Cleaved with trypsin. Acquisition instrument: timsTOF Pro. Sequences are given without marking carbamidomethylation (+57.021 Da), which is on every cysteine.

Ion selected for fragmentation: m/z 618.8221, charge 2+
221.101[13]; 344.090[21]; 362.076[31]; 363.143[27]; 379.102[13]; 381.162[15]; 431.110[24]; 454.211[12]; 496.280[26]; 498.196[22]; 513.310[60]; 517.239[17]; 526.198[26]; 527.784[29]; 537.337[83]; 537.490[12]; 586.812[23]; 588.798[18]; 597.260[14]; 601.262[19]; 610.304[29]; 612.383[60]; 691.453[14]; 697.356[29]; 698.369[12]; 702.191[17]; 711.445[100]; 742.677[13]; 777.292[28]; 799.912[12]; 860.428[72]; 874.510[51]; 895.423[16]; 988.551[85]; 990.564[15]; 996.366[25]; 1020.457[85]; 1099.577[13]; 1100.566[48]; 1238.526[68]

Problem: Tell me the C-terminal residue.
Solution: Arginine, written R.

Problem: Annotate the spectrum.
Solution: y5-NH3 = 496.280; a4 = 498.196; y5 = 513.310; b4 = 526.198; parent-NH3++ = 610.304; y6 = 612.383; y7 = 711.445; y8 = 874.510; y9 = 988.551

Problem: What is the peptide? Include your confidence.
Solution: M[+15.9949]TNYVVPAGIR
Assignment confidence: firm